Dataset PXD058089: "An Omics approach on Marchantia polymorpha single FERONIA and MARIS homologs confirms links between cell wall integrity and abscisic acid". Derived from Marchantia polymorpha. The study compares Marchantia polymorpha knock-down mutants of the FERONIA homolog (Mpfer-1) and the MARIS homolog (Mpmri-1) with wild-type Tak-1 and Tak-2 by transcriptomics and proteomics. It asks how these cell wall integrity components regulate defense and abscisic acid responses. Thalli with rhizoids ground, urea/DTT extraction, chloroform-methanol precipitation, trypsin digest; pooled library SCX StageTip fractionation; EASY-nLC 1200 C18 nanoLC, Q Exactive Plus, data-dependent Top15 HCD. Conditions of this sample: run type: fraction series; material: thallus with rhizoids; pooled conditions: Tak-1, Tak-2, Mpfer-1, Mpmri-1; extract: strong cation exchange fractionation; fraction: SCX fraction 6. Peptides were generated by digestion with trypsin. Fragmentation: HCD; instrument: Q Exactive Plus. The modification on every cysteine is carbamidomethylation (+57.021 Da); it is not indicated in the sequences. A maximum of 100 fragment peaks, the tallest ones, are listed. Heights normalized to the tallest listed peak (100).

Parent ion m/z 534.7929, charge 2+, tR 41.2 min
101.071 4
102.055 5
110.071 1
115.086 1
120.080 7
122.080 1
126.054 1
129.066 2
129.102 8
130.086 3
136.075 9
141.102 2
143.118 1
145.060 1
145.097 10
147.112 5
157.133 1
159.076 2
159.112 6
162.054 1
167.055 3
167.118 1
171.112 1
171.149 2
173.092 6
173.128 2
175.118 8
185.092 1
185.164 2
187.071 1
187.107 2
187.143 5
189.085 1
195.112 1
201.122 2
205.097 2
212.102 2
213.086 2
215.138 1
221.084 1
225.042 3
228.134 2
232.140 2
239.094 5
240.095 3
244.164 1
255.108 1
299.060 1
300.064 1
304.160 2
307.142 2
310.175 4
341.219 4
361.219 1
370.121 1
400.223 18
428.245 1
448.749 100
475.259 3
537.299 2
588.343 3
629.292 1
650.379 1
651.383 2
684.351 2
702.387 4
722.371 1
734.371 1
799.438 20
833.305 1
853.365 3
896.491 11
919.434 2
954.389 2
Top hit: TAPPNLNSVR - 99%
Intensity explained: 60% | Cleavages seen: 7 of 9 | Source protein: Peroxidase (AXG93_2956s1340, A0A176WCB9) | Location: 97-106 | Observed mass: 1067.571 Da
Ions assigned: y1+ 175.118 | y3+ 361.219 | y4+ 475.259 | y5+ 588.343 | y6+ 702.387 | y7+ 799.438 | y7++ 400.223 | y8+ 896.491 | y8++ 448.749 | b2+ 173.092 | a2+ 145.097 | int SV-CO 159.112 | int PP-CO 167.118 | int SV 187.107 | int PP 195.112 | int PN 212.102 | int NL 228.134